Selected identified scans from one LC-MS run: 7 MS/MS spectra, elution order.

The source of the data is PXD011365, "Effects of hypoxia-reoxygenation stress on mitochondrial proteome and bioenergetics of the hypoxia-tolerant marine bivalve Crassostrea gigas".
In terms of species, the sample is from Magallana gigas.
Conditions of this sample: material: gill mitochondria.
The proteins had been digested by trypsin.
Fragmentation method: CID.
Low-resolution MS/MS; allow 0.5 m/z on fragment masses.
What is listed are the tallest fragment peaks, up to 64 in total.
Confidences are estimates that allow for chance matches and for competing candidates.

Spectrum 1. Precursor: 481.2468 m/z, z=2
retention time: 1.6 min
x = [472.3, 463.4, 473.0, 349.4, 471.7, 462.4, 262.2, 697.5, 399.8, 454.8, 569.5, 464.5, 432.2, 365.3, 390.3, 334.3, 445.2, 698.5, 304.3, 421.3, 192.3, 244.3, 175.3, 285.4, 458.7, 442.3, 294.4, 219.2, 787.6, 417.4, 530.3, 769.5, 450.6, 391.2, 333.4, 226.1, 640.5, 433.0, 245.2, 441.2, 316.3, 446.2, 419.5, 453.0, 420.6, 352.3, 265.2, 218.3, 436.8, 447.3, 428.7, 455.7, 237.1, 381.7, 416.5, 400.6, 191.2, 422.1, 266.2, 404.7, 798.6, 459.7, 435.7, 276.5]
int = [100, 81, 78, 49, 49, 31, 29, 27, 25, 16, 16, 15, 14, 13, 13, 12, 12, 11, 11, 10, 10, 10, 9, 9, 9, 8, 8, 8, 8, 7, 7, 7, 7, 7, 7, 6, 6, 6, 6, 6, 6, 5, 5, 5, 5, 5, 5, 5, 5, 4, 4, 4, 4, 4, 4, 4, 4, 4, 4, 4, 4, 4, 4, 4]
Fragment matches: [(175.3, "y(1) +R"), (304.3, "y(2) +E"), (569.5, "y(4) +HK"), (285.4, "y(4)(2+)"), (697.5, "y(6) +GA"), (349.4, "y(6)(2+)"), (798.6, "y(7) +T"), (399.8, "y(7)(2+)"), (265.2, "b(2) +YT"), (530.3, "b(5) +GAH"), (787.6, "b(7) +KE"), (769.5, "b(7)-H2O"), (237.1, "a(2)"), (294.4, "a(3)"), (365.3, "a(4)"), (472.3, "precursor-H2O(2+)"), (698.5, "y(6) 13C")]
Proposed sequence: YTGAHKER
Est. probability: 0.99

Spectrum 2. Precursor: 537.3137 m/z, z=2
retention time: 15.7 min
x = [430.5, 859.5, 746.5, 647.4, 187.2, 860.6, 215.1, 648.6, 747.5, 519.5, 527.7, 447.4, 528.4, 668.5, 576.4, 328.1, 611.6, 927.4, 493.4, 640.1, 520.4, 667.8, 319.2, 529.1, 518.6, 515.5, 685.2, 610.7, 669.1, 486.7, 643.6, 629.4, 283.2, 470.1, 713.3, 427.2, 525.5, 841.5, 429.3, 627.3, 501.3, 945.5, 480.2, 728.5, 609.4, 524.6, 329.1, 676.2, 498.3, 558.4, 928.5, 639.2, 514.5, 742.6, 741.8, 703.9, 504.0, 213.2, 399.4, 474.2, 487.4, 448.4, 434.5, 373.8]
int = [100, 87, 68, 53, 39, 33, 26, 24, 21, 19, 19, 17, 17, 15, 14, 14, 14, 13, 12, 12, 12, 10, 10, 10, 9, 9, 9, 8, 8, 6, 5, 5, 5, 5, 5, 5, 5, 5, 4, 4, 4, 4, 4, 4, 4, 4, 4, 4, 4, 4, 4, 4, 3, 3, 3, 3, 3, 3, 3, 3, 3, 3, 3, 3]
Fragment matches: [(319.2, "y(3) +GDK"), (447.4, "y(4) +K"), (576.4, "y(5) +E"), (647.4, "y(6) +A"), (746.5, "y(7) +V"), (373.8, "y(7)(2+)"), (859.5, "y(8) +I"), (430.5, "y(8)(2+)"), (215.1, "b(2) +TI"), (328.1, "b(3) +I"), (498.3, "b(5) +VA"), (627.3, "b(6) +E"), (927.4, "b(9) +KGD"), (429.3, "y(4)-H2O"), (558.4, "y(5)-H2O"), (629.4, "y(6)-H2O"), (728.5, "y(7)-H2O"), (841.5, "y(8)-H2O"), (609.4, "b(6)-H2O"), (187.2, "a(2)"), (399.4, "a(4)"), (528.4, "precursor-H2O(2+)"), (448.4, "y(4) 13C"), (648.6, "y(6) 13C"), (747.5, "y(7) 13C"), (860.6, "y(8) 13C"), (928.5, "b(9) 13C")]
Proposed sequence: TIIVAEKGDK
Est. probability: 0.99

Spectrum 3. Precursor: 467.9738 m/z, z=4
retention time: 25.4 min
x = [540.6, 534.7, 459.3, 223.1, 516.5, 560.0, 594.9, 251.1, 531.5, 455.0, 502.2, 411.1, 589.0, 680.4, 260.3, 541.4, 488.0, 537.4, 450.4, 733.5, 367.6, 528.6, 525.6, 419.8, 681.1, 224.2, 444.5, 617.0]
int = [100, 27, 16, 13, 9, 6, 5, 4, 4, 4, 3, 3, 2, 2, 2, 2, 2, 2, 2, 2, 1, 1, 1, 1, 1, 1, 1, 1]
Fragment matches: [(260.3, "y(2) +LK"), (516.5, "y(9)(2+)"), (560.0, "y(10)(2+) +S"), (502.2, "y(13)(3+) +RDN"), (540.6, "y(14)(3+) +D"), (594.9, "y(15)(3+) +Y"), (251.1, "b(2) +SY"), (223.1, "a(2)"), (534.7, "y(14)-H2O(3+) or y(14)-NH3(3+)")]
Proposed sequence: SYDRDNSGSIDRNELK
Est. probability: 0.99

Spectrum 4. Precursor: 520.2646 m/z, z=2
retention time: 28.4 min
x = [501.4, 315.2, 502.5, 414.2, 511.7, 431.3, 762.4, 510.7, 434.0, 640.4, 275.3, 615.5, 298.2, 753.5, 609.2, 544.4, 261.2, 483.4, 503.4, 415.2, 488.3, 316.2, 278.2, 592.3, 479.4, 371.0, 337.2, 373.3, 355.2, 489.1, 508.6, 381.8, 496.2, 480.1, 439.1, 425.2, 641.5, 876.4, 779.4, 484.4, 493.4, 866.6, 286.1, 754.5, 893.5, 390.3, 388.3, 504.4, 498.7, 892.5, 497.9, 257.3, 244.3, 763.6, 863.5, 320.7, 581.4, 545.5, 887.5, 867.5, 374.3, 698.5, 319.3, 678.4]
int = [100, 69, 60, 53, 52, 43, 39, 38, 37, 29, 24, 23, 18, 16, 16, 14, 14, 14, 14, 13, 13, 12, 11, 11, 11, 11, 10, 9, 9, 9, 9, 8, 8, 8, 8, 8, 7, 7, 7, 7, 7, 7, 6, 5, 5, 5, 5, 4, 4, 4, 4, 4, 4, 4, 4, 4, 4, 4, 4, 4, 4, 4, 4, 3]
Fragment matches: [(261.2, "y(2) +NK"), (431.3, "y(4) +GL"), (544.4, "y(5) +I"), (615.5, "y(6) +A"), (762.4, "y(7) +M(+15.99)"), (381.8, "y(7)(2+)"), (278.2, "b(2) +YN"), (425.2, "b(3) +M(+15.99)"), (496.2, "b(4) +A"), (609.2, "b(5) +I"), (779.4, "b(7) +GL"), (893.5, "b(8) +N"), (244.3, "y(2)-NH3"), (592.3, "b(5)-NH3"), (511.7, "precursor-H2O(2+)"), (545.5, "y(5) 13C")]
Proposed sequence: YNM(+15.99)AIGLNK
Est. probability: 0.99

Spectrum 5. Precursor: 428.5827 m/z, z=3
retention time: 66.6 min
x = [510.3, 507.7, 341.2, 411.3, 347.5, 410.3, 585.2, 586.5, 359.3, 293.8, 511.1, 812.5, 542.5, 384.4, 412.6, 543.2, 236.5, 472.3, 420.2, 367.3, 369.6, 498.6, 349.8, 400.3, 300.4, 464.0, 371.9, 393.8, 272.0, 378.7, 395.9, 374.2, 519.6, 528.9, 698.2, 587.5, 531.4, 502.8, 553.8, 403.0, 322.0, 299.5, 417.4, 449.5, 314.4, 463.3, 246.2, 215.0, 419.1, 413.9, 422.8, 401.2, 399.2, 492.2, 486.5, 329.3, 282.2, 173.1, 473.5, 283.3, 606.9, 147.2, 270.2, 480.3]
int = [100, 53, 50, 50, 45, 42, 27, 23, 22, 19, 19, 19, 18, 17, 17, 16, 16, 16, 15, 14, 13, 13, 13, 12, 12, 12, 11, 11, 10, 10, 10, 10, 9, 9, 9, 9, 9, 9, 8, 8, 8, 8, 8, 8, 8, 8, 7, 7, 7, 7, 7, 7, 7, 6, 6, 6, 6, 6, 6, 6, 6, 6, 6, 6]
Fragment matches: [(246.2, "y(2) +AR"), (359.3, "y(3) +L"), (472.3, "y(4) +I"), (464.0, "y(8)(2+)"), (585.2, "b(5)"), (698.2, "b(6) +L"), (349.8, "b(6)(2+)"), (812.5, "b(7) +N"), (463.3, "b(8)(2+) +I"), (422.8, "precursor-H2O(3+)")]
Proposed sequence: IDEQVLNILAR
Est. probability: 0.99

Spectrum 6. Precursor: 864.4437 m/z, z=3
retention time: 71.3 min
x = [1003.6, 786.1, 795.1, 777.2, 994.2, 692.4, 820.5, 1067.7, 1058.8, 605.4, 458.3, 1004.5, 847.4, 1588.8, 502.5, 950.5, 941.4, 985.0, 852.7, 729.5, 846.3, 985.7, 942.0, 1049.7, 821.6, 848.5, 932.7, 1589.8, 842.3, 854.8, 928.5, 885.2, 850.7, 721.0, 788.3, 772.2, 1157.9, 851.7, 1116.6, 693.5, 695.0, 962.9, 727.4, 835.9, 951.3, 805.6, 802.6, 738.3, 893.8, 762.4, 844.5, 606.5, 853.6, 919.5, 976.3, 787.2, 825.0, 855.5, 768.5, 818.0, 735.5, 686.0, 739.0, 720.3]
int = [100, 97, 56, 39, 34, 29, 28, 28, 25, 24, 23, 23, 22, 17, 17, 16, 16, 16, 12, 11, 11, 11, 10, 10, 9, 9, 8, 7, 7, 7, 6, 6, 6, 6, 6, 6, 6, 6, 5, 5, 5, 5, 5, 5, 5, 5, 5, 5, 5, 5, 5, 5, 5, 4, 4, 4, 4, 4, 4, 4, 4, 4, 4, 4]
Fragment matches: [(458.3, "y(4)"), (605.4, "y(5) +F"), (692.4, "y(6) +S"), (805.6, "y(7) +I"), (1003.6, "y(9) +PT"), (502.5, "y(9)(2+)"), (695.0, "b(12)(2+)"), (738.3, "b(13)(2+) +S"), (1588.8, "b(14) +L"), (795.1, "b(14)(2+)"), (950.5, "b(17)(2+) +PTI"), (994.2, "b(18)(2+) +S"), (1067.7, "b(19)(2+) +F"), (686.0, "b(12)-H2O(2+)"), (729.5, "b(13)-H2O(2+)"), (786.1, "b(14)-H2O(2+)"), (1058.8, "b(19)-H2O(2+)"), (606.5, "y(5) 13C"), (693.5, "y(6) 13C"), (1004.5, "y(9) 13C"), (1589.8, "b(14) 13C")]
Proposed sequence: LVDDRIM(+15.99)NTLNSSLPTISFPADR
Est. probability: 0.90

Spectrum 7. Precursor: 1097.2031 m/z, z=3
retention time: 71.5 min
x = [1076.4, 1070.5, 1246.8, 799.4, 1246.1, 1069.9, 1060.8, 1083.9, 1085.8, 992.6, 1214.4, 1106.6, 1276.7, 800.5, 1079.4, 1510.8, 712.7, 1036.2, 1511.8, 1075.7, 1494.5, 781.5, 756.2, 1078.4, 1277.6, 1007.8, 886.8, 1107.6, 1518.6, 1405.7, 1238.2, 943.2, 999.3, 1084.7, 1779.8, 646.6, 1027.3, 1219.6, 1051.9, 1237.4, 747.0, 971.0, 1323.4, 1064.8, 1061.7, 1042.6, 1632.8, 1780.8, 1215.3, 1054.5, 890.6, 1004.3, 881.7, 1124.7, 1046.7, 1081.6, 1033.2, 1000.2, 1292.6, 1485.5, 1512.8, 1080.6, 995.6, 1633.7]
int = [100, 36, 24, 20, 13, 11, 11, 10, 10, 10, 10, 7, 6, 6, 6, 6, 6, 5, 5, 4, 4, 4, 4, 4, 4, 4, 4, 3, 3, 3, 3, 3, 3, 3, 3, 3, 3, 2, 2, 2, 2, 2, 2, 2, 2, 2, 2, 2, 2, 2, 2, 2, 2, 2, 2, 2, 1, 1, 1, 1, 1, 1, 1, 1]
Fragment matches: [(1106.6, "y(10)"), (1219.6, "y(11) +L"), (1276.7, "y(12) +G"), (1510.8, "y(14) +PH"), (756.2, "y(14)(2+)"), (886.8, "y(16)(2+) +NM(+15.99)"), (943.2, "y(17)(2+) +L"), (1246.1, "y(22)(2+)"), (799.4, "b(7)"), (1405.7, "b(12)"), (1518.6, "b(13) +L"), (1632.8, "b(14) +N"), (1779.8, "b(15) +M(+15.99)"), (1007.8, "b(17)(2+) +PH"), (1036.2, "b(18)(2+) +G"), (1494.5, "b(26)(2+)"), (747.0, "y(14)-H2O(2+)"), (781.5, "b(7)-H2O"), (1083.9, "b(19)-H2O(2+)"), (992.6, "y(9)-NH3 or y(26)(3+)"), (800.5, "b(7) 13C"), (1107.6, "y(10) 13C"), (1277.6, "y(12) 13C"), (1511.8, "y(14) 13C"), (1633.7, "b(14) 13C"), (1780.8, "b(15) 13C")]
Proposed sequence: EADRVLDNESYLLNM(+15.99)PHGLPSFETIEAGR
Est. probability: 0.90